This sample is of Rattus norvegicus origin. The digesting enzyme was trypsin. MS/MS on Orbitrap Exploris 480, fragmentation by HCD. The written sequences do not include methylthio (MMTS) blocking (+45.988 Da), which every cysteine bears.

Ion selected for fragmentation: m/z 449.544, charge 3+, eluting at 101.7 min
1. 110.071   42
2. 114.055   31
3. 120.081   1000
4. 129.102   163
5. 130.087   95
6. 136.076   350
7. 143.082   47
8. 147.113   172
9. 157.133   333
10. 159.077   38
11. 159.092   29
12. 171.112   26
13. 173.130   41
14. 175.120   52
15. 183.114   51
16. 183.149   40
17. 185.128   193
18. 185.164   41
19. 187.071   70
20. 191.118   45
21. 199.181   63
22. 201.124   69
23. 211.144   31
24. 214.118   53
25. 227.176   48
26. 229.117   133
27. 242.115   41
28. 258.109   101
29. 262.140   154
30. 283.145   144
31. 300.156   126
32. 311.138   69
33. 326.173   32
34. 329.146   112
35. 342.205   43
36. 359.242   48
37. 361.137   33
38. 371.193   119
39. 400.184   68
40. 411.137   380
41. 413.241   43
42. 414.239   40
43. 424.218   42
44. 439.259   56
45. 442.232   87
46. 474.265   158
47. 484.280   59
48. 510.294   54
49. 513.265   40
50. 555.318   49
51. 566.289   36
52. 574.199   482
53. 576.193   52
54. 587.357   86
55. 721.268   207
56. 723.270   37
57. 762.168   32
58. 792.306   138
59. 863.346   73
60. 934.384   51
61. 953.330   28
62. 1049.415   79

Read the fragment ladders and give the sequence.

The precursor's neutral mass is 1345.610 Da, given m/z 449.544 and charge 3+.

y series, reading in from the C-terminus, initial value water plus a proton (19.018):
y1 147.113: +128.095 = K
y2 262.140: +115.027 = D
y3 411.137: +148.997 = C(+45.99)
y4 574.199: +163.062 = Y
y5 721.268: +147.069 = F
y6 792.306: +71.038 = A
y7 863.346: +71.040 = A
y8 934.384: +71.038 = A
y9 1049.415: +115.031 = D
MH+ exceeds the last y ion by 297.20, corresponding to a gap, left open

b fragments, read from the N-terminus, starting with one proton (1.007):
b2 185.128: +184.121 = a mass that would fit A + L/I
b4 413.241: +228.113 = a mass that would fit D + L/I, or E + V, or M + P
b5 484.280: +71.039 = A
b6 555.318: +71.038 = A

From b 185.128, y 1049.415 and the neutral mass: 113.08 = L/I

Partial sequence: <184.121>LDAAAFYCDK. Read L as L or I.

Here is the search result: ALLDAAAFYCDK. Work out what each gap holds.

AL weighs 184.121, for the gap of 184.121.
The peptide's calculated mass is 1345.605 Da.

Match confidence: very strong, 99%
Peak identities: 120.081 imm(F) | 129.102 y1-H2O | 130.087 y1-NH3 | 136.076 imm(Y) | 143.082 int. AA | 147.113 y1 | 157.133 a2 | 159.077 int. DA-CO | 185.128 b2 | 187.071 int. DA | 199.181 int. LL-CO | 201.124 int. LD-CO | 214.118 int. AAA | 227.176 int. LL | 229.117 int. LD | 258.109 int. DAA | 262.140 y2 | 283.145 int. FY-CO | 300.156 int. LDA | 311.138 int. FY | 329.146 int. DAAA | 342.205 int. LLD | 361.137 y5 2+ | 371.193 int. LDAA | 411.137 y3 | 413.241 b4 | 484.280 b5 | 555.318 b6 | 574.199 y4 | 721.268 y5 | 792.306 y6 | 863.346 y7 | 934.384 y8 | 1049.415 y9